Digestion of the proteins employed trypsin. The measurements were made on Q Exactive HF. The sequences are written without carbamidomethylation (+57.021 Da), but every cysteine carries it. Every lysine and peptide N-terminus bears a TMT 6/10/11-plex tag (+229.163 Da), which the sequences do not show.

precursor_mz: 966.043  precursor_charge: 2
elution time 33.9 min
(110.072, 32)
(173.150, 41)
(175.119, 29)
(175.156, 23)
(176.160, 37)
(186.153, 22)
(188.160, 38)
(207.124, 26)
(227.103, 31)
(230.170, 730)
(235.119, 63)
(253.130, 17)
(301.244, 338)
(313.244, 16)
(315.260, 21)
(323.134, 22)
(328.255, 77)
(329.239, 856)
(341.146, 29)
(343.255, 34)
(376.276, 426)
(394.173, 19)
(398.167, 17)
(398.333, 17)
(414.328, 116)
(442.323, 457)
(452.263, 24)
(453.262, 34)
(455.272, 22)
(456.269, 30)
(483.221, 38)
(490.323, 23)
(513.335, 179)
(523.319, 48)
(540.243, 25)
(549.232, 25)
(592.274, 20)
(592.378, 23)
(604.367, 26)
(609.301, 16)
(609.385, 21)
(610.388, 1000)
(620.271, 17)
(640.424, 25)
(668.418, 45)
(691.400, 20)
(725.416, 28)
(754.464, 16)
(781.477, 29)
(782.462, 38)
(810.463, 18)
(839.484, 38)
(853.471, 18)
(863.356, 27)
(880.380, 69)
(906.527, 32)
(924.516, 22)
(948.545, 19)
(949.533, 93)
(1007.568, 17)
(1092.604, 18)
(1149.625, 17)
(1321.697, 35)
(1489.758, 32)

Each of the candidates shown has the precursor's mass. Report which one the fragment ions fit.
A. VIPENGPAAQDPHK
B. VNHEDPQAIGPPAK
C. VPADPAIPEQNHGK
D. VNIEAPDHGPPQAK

A, peptide VIPENGPAAQDPHK.

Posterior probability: 99%
Peak assignments: 610.388: y3 | 329.239: b1 | 230.170: intact tag | 442.323: b2 | 376.276: y1 | 301.244: a1 | 513.335: y2 | 414.328: a2 | 235.119: int. PH | 668.418: b4 | 483.221: int. PAAQD | 782.462: b5 | 839.484: b6 | 1321.697: b11 | 110.072: imm H | 1489.758: y12 | 227.103: int. PE | 341.146: int. PEN | 725.416: y4 | 207.124: int. PH-CO | 640.424: a4 | 592.378: y3-H2O | 924.516: y6 | 323.134: int. PEN-H2O | 1092.604: y8 | 853.471: y5 | 1149.625: y9 | 1007.568: b8 | 398.167: int. PENG | 754.464: a5